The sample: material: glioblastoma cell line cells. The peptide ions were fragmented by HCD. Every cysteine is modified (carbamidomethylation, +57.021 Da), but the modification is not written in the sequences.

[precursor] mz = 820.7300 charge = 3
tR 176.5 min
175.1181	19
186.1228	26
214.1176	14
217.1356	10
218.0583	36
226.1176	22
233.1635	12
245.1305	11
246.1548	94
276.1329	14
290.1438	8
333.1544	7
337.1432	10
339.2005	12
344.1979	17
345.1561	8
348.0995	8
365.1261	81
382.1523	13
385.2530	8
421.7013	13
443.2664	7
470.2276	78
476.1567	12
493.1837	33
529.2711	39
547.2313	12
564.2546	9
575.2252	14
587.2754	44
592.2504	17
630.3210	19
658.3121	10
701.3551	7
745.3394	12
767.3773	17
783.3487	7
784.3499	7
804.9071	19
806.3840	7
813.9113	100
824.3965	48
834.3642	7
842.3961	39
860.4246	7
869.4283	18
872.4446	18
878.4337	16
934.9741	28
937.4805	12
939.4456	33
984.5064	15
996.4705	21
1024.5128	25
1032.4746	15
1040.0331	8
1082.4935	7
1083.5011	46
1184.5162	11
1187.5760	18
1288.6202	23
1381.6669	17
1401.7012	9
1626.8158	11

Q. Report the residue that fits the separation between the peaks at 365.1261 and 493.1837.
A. Spacing 128.0576 -> glutamine (Q), residue mass 128.0586.

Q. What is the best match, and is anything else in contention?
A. CGFQVLEPQLTYSIGHTPADAR (prob. 0.90)

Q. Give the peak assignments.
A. {"y15++": 813.9113, "y2+": 246.1548, "b3+": 365.1261, "y8+": 824.3965, "y5+": 529.2711, "b2+": 218.0583, "b4+": 493.1837, "y17++": 934.9741, "y10+": 1024.5128, "y12+": 1288.6202, "PQ internal": 226.1176, "y1+": 175.1181, "y6+": 630.3210, "y15-H2O++": 804.9071, "y11+": 1187.5760, "y16-H2O++": 869.4283, "b5+": 592.2504, "y7+": 767.3773, "y16++": 878.4337, "y18++": 984.5064, "FQ internal": 276.1329, "b5-NH3+": 575.2252, "y9+": 937.4805, "b4-NH3+": 476.1567, "PQL internal": 339.2005, "y15+": 1626.8158, "a5+": 564.2546, "y13+": 1401.7012, "y19-NH3++": 1040.0331, "GFQ internal": 333.1544, "y8-H2O+": 806.3840, "y13++": 701.3551}

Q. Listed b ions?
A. b2, b3, b4 and b5.